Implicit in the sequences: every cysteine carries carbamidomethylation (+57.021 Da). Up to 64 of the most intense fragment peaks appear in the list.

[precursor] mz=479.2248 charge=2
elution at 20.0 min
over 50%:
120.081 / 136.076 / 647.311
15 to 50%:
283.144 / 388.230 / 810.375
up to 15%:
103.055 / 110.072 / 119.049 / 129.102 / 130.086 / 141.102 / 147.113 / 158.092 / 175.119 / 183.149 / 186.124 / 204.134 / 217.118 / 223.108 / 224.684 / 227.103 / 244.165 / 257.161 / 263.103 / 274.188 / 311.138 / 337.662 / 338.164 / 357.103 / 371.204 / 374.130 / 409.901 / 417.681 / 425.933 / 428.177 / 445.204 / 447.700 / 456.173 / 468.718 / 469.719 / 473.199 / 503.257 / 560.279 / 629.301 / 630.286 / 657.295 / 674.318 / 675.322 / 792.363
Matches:
#1 FYSGDNVR: 99%
Calculated mass: 956.4352 Da
Precursor mass error: -0.2 ppm
Share of listed intensity explained: 88%
Source protein: Outer envelope pore protein 24B, chloroplastic (OEP24B, Q8H0Y1)
Neutral mass: 956.435 Da
Assignments: 120.081 = immonium F | 136.076 = immonium Y | 158.092 = y_1-17 | 175.119 = y_1 | 257.161 = y_2-17 | 274.188 = y_2 | 283.144 = a_2 | 311.138 = b_2 | 371.204 = y_3-17 | 374.130 = internal SGDN | 388.230 = y_3 | 503.257 = y_4 | 560.279 = y_5 | 629.301 = y_6-18 | 630.286 = y_6-17 | 647.311 = y_6 | 792.363 = y_7-18 | 810.375 = y_7

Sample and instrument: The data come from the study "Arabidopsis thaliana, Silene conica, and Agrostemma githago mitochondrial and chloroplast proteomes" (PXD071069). The sample: organism: Arabidopsis thaliana; strain: Col-0; material: purified chloroplasts from rosette leaves; time: about 9 weeks after sowing; medium: potting mix, short day (10 h light); extract: PreOmics iST lysis, S-trap tryptic digest. Digestion: trypsin. Spectra were recorded on Q Exactive HF using HCD fragmentation.